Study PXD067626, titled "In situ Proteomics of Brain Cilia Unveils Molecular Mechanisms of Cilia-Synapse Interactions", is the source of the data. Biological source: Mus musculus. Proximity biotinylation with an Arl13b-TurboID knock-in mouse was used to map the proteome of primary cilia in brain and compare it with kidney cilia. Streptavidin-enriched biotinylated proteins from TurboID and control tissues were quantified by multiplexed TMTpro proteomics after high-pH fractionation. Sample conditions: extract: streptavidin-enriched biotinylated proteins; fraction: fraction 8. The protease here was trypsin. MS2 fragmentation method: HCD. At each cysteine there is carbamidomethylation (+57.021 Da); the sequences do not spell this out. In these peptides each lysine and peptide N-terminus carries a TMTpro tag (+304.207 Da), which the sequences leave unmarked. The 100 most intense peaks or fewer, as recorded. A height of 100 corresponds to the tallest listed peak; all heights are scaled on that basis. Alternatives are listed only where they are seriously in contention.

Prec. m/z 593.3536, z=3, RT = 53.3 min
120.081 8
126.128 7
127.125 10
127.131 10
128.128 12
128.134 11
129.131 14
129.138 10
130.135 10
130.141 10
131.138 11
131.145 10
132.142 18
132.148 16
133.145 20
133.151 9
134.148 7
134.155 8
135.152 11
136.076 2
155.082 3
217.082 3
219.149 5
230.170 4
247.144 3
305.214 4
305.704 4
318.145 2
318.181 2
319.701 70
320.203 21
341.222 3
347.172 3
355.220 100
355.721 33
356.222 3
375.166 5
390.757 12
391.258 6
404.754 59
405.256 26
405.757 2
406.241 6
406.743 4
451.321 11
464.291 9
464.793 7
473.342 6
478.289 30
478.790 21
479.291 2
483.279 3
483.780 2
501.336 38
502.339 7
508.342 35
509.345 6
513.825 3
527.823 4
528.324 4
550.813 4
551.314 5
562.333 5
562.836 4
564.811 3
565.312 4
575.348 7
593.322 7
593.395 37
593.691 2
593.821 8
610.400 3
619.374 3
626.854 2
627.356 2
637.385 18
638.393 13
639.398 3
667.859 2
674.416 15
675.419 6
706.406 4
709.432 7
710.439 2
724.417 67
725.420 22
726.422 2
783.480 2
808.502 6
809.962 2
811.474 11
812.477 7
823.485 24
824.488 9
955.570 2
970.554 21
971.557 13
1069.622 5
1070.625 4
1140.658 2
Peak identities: 451.321 [y1]; 508.342 [y2]; 637.385 [y3]; 724.417 [y4]; 823.485 [y5]; 970.554 [y6]; 1069.622 [y7]; 1140.658 [y8]; 501.336 [b2]; 319.701 [b3(2+)]; 709.432 [b4]; 355.220 [b4(2+)]; 808.502 [b5]; 404.754 [b5(2+)]; 955.570 [b6]; 478.289 [b6(2+)]; 527.823 [b7(2+)]; 619.374 [y3-H2O]; 706.406 [y4-H2O]; 562.333 [b8-H2O(2+)]; 626.854 [b9-H2O(2+)]; 473.342 [a2]; 610.400 [a3]; 217.082 [internal-SE]; 219.149 [internal-VF-CO]; 247.144 [internal-VF]; 318.181 [internal-AVF]; 120.081 [immonium F]; 305.214 [cleaved tag]; 126.128 [tag reporter]; 127.125 [tag reporter]; 127.131 [tag reporter]; 128.128 [tag reporter]; 128.134 [tag reporter]; 129.131 [tag reporter]; 129.138 [tag reporter]; 130.135 [tag reporter]; 130.141 [tag reporter]; 131.138 [tag reporter]; 131.145 [tag reporter]; 132.142 [tag reporter]; 132.148 [tag reporter]; 133.145 [tag reporter]; 133.151 [tag reporter]; 134.148 [tag reporter]; 134.155 [tag reporter]; 135.152 [tag reporter]; 320.203 [b3(2+) 13C]; 355.721 [b4(2+) 13C]; 356.222 [b4(2+) 13C2]; 405.256 [b5(2+) 13C]; 405.757 [b5(2+) 13C2]; 478.790 [b6(2+) 13C]; 479.291 [b6(2+) 13C2]; 502.339 [b2 13C]; 509.345 [y2 13C]; 528.324 [b7(2+) 13C]; 562.836 [b8-H2O(2+) 13C]; 627.356 [b9-H2O(2+) 13C]; 638.393 [y3 13C]; 639.398 [y3 13C2]; 710.439 [b4 13C]; 725.420 [y4 13C]; 726.422 [y4 13C2]; 824.488 [y5 13C]; 971.557 [y6 13C]; 1070.625 [y7 13C]
Plausible peptides:
1. PVHAVFVSEGK [0.99]
Mods: only the fixed ones
Monoisotopic mass: 1777.0384 Da
Backbone bonds with an ion: 9 of 10
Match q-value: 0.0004
From protein: Coronin-1A (Coro1a, O89053)
Taxon: Mus musculus
Residues whose order the peaks leave open: P1-V2